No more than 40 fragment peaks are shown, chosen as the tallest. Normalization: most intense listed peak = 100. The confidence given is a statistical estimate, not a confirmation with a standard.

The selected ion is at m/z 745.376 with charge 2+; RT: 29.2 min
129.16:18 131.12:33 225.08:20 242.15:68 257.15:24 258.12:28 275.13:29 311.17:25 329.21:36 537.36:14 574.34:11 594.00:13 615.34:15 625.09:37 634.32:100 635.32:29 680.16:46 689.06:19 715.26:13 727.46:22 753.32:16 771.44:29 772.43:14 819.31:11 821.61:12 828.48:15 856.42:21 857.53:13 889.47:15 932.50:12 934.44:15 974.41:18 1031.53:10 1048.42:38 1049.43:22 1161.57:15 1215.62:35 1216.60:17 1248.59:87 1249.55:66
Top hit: IQSINYHPFDQK
ID confidence: 0.99
Close rivals: none
Theoretical neutral mass: 1488.7361 Da; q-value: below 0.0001; From protein: Olfactomedin-4 (Olfm4, Q3UZZ4)
Peak labels: 129.16 [y1-H2O+]; 225.08 [b2-NH3+]; 242.15 [b2+]; 257.15 [y2-H2O+]; 258.12 [y2-NH3+]; 275.13 [y2+]; 311.17 [b3-H2O+]; 329.21 [b3+]; 537.36 [y4+]; 625.09 [y10++]; 634.32 [y5+]; 635.32 [y5+ isotope]; 689.06 [y11++]; 753.32 [y6-H2O+]; 771.44 [y6+]; 772.43 [y6+ isotope]; 828.48 [a7+]; 856.42 [b7+]; 857.53 [b7+ isotope]; 934.44 [y7+]; 1031.53 [y8-NH3+]; 1048.42 [y8+]; 1049.43 [y8+ isotope]; 1161.57 [y9+]; 1215.62 [b10+]; 1216.60 [b10+ isotope]; 1248.59 [y10+]; 1249.55 [y10+ isotope]

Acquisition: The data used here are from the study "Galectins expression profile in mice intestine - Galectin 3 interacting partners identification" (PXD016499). Sampled organism(s): Mus musculus. The digest was prepared with trypsin. Method used for fragmentation: HCD. Fragment m/z values are accurate only to about 0.5.